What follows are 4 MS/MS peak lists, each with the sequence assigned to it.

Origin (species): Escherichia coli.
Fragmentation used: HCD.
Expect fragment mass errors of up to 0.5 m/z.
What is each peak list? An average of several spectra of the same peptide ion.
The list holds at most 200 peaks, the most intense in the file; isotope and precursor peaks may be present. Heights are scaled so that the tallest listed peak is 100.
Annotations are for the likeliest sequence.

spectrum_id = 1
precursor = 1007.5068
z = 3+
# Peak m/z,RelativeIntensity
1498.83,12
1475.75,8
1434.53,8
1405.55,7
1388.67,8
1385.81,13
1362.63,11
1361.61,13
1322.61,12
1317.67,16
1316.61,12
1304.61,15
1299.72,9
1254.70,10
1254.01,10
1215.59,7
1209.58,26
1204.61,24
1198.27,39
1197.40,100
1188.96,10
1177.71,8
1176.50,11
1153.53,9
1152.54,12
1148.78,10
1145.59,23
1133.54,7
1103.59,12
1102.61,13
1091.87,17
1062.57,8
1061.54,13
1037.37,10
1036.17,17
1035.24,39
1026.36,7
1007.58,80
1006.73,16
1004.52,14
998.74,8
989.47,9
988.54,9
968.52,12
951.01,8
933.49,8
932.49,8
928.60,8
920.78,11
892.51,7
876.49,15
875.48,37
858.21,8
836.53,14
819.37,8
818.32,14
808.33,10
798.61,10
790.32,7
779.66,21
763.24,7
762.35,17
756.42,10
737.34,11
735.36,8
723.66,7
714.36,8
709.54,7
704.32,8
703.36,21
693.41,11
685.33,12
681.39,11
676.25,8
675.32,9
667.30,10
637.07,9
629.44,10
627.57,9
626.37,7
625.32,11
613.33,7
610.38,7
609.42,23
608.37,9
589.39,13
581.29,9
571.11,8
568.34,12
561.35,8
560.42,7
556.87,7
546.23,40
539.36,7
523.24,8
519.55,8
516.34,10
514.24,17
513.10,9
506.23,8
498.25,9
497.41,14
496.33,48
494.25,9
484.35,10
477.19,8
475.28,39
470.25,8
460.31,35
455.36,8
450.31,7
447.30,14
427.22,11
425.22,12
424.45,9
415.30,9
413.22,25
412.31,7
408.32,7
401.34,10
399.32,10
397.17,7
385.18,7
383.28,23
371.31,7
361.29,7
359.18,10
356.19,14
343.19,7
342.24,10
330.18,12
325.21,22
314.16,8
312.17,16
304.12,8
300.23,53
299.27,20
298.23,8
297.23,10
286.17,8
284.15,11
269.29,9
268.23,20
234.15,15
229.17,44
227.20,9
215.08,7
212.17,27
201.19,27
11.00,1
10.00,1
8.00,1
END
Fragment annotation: 361.29 [y3], 589.39 [y5], 703.36 [y6], 818.32 [y7], 932.49 [y8], 1061.54 [y9], 1176.50 [y10], 1361.61 [y12], 779.66 [y14^2], 951.01 [y17^2], 1035.24 [y19^2], 1091.87 [y20^2], 1197.40 [y22^2], 229.17 [b2], 300.23 [b3], 413.22 [b4], 514.24 [b5], 627.57 [b6], 685.33 [y6-H2O], 496.33 [b5-H2O], 609.42 [b6-H2O], 201.19 [a2], 1304.61 [y11 or y24^2], 497.41 [b5-H2O+i], 610.38 [b6-H2O+i], 704.32 [y6+i], 819.37 [y7+i], 1062.57 [y9+i], 1362.63 [y12+i]
Interpretation: DIALTIPN[Deamidated]LPADEVPVGKDENDNVEVSR
Reliability: firm
Close rivals: none

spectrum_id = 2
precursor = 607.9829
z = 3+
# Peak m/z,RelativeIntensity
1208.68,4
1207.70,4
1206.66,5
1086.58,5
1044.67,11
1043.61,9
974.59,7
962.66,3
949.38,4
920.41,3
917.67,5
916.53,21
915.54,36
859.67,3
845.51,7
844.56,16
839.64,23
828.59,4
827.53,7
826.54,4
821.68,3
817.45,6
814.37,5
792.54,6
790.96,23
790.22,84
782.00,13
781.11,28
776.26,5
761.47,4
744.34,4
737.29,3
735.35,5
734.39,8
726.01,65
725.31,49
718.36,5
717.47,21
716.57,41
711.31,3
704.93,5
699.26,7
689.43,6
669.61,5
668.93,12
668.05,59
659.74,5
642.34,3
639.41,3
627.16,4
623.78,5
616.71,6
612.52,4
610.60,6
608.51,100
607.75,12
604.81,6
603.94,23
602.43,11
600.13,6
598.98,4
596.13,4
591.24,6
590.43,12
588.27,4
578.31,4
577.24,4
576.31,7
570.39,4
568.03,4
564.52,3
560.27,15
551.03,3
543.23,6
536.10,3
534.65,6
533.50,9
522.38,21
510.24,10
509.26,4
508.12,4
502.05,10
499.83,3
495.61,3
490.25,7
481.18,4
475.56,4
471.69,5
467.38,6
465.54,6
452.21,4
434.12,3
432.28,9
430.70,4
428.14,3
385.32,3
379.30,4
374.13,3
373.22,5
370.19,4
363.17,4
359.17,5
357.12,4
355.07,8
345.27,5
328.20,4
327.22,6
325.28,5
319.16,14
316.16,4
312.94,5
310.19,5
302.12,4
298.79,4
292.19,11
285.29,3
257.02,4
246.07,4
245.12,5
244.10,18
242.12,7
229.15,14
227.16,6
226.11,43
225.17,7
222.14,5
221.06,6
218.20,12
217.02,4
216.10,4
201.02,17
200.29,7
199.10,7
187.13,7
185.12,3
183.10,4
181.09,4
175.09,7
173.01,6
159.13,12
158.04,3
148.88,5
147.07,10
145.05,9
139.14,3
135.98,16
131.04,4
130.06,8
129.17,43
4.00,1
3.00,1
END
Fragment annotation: 147.07 [y1], 218.20 [y2], 319.16 [y3], 432.28 [y4], 560.27 [y5], 716.57 [y7], 844.56 [y8], 915.54 [y9], 1043.61 [y10], 522.38 [y10^2], 1206.66 [y11], 603.94 [y11^2], 668.05 [y13^2], 725.31 [y14^2], 790.22 [y15^2], 839.64 [y16^2], 145.05 [b2], 244.10 [b3], 373.22 [b4], 129.17 [y1-H2O], 201.02 [y2-NH3], 781.11 [y15-H2O^2], 226.11 [b3-H2O], 355.07 [b4-H2O], 216.10 [a3], 135.98 [immonium Y], 717.47 [y7+i], 845.51 [y8+i], 916.53 [y9+i], 1207.70 [y11+i]
Interpretation: GSVEN[Deamidated]GAYKAQGVQLTAK
Reliability: firm
Close rivals: none

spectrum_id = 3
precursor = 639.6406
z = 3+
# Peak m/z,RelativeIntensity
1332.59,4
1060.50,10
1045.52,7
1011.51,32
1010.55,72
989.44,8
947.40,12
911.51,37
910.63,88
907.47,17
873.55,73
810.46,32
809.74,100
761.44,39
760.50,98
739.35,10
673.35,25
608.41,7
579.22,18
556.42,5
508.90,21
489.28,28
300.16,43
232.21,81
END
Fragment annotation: 232.21 [y2], 489.28 [y5], 673.35 [y7], 760.50 [y8], 873.55 [y9], 1010.55 [y10], 809.74 [y15^2], 910.63 [y17^2], 300.16 [b3], 907.47 [b8], 579.22 [b10^2 or a6], 761.44 [y8+i], 1011.51 [y10+i]
Interpretation: PAMYGSYHHISALAADGR
Reliability: good
Close rivals: none

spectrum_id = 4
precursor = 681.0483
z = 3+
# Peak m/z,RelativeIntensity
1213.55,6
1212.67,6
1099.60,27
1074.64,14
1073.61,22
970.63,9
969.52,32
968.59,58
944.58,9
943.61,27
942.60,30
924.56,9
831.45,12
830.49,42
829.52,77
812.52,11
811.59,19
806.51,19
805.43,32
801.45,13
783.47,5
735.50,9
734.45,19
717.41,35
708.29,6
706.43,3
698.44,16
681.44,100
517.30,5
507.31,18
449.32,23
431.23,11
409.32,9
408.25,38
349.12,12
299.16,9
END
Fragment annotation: 408.25 [y3], 507.31 [y4], 734.45 [y6], 805.43 [y7], 968.59 [y8], 1099.60 [y9], 1212.67 [y10], 449.32 [b4], 829.52 [b8], 942.60 [b9], 1073.61 [b10], 717.41 [y6-NH3], 431.23 [b4-H2O], 698.44 [b7-H2O], 811.59 [b8-H2O], 924.56 [b9-H2O], 801.45 [a8], 409.32 [y3+i], 735.50 [y6+i], 806.51 [y7+i], 812.52 [b8-H2O+i], 830.49 [b8+i], 969.52 [y8+i], 1074.64 [b10+i], 1213.55 [y10+i]
Interpretation: HPTIPIGLLMYANLVFNK
Reliability: good
Close rivals: none